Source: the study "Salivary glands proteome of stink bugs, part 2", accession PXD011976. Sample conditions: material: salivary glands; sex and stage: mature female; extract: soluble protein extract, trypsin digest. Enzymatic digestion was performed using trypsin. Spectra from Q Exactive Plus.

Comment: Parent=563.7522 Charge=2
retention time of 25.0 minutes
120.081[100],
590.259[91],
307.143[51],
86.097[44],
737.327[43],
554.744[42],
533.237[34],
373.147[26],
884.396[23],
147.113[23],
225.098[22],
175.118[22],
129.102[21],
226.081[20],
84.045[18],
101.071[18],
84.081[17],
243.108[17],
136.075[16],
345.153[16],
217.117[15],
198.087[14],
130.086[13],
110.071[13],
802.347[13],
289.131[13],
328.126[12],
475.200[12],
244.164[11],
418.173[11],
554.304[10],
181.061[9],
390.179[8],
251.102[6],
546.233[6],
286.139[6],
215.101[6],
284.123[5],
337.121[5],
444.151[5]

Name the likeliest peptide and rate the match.
1) QNFFGPEC(cam)K: very high

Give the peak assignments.
120.081 immonium F, 590.259 y5, 307.143 y2, 737.327 y6, 554.744 precursor-H2O(2+), 533.237 y4, 373.147 b3-NH3, 884.396 y7, 147.113 y1, 225.098 b2-H2O, 129.102 y1-H2O, 226.081 b2-NH3, 84.045 immonium E-H2O, 101.071 a1, 84.081 immonium K-NH3, 243.108 b2, 130.086 y1-NH3, 802.347 b7-H2O, 289.131 y2-H2O, 418.173 y3-H2O, 390.179 b3, 284.123 int GPE, 444.151 int GPEC(cam)

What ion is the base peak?
The ion immonium F accounts for m/z 120.081: the immonium ion of phenylalanine.

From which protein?
Laminin subunit alpha (NEZAVI_LOCUS2891, A0A9P0GY12), residues 465 to 473.